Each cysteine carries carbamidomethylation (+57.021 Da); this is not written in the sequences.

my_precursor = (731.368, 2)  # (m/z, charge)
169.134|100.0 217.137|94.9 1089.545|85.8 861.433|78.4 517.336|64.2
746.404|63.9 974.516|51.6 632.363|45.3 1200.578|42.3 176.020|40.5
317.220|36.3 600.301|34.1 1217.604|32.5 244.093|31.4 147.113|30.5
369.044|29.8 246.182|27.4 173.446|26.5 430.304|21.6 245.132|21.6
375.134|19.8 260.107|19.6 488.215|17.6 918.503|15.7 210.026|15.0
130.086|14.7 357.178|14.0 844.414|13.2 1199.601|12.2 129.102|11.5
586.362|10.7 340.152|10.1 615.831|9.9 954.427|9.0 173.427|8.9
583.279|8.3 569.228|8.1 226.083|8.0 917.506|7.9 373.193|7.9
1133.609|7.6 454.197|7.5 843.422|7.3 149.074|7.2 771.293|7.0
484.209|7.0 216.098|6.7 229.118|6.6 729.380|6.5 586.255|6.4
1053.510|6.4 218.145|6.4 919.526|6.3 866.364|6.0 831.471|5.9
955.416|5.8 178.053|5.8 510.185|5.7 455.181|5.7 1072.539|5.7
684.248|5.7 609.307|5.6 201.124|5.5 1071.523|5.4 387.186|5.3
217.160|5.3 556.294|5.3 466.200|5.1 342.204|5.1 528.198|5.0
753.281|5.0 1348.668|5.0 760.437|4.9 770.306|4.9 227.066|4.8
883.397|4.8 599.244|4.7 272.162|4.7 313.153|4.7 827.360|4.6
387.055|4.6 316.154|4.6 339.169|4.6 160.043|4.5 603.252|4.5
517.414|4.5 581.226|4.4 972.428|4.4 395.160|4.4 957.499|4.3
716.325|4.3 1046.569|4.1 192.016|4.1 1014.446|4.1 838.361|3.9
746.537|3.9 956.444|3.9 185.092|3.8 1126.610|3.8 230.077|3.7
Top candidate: LMQDLDNN(deam)SIAVK - 0.98
Modifications: deamidation on N8; Chemical formula: C61H104N16O23S; Organism: Mus musculus
What each peak is:
  129.102 y1-H2O
  130.086 y1-NH3
  147.113 y1
  201.124 int(SI)
  216.098 int(QD-CO)
  217.137 a2
  229.118 int(DL)
  230.077 int(DN)
  244.093 int(QD)
  245.132 b2
  246.182 y2
  260.107 int(MQ)
  272.162 int(SIA)
  316.154 int(N(deam)SI)
  317.220 y3
  357.178 int(QDL)
  373.193 b3
  375.134 int(MQD)
  387.186 int(N(deam)SIA)
  430.304 y4
  488.215 b4
  517.336 y5
  600.301 y11-H2O^2
  609.307 y11^2
  632.363 y6
  716.325 b6
  729.380 y7-NH3
  746.404 y7
  843.422 y8-H2O
  844.414 y8-NH3
  861.433 y8
  957.499 y9-NH3
  974.516 y9
  1071.523 y10-H2O
  1089.545 y10
  1199.601 y11-H2O
  1200.578 y11-NH3
  1217.604 y11

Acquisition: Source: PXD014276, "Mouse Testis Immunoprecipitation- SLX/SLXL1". The sample originates from Mus musculus. Immunoprecipitation of SLX/SLXL1 from mouse testis lysate followed by mass spectrometry. Testes from wild type, Slx knockout, Slxl1 knockout and double knockout males were compared to identify interacting proteins. Conditions of this sample: material: testis lysate; treatment: SLX/SLXL1 antibody immunoprecipitation. Proteins were subjected to digestion with trypsin. How were the ions fragmented? By HCD.